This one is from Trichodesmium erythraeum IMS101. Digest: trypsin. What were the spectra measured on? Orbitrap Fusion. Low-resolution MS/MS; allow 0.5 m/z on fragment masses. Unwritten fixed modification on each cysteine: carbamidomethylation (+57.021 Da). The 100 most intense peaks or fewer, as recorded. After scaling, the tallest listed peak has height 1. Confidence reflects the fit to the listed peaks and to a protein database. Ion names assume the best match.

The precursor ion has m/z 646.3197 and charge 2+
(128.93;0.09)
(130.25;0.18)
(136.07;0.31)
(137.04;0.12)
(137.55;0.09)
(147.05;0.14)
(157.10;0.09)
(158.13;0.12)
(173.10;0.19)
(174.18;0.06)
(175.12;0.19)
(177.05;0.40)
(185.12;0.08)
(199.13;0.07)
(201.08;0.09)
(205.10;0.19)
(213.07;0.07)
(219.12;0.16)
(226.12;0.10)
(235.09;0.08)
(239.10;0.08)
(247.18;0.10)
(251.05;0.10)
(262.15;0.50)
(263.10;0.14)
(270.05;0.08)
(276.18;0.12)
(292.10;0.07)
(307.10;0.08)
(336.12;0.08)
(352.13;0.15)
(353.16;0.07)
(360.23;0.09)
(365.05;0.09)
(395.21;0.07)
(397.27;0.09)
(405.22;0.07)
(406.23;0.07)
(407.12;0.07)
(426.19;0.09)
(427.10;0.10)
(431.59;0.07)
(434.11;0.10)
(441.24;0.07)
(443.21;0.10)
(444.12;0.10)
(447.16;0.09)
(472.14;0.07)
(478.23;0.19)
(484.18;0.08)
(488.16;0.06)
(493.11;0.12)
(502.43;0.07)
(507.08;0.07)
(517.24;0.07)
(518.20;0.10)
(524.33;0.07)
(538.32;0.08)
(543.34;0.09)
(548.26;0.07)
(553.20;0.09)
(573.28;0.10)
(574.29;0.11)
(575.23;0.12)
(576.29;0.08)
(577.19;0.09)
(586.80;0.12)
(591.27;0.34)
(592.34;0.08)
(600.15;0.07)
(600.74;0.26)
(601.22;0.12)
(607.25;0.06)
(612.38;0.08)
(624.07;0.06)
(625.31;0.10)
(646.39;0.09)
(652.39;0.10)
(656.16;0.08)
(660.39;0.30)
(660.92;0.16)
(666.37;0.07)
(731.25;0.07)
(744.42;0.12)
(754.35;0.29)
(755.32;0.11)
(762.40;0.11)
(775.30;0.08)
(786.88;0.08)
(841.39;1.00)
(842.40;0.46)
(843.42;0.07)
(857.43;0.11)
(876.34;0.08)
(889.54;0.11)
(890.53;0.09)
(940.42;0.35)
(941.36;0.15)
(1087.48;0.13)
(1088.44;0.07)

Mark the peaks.
y7 841.39, y2 262.15, y7 M+1 842.40, a2 177.05, y8 940.42, y5 591.27, imm(Y) 136.07, y6 754.35, b2 205.10, y1 175.12, y4 478.23, b3 352.13, y8 M+1 941.36, y9 1087.48, y6 M+1 755.32, y5-17 574.29, y5-18 573.28, y1-18 157.10, y5 M+1 592.34, b5 538.32, y9 M+1 1088.44

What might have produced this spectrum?
GFFVSYLTDSR (0.99)

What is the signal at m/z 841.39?
Ion: y7. m/z: 841.39. Corresponds to the last 7 residues (SYLTDSR), charge 1+.

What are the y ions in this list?
y1, y2, y4, y5, y6, y7, y8 and y9.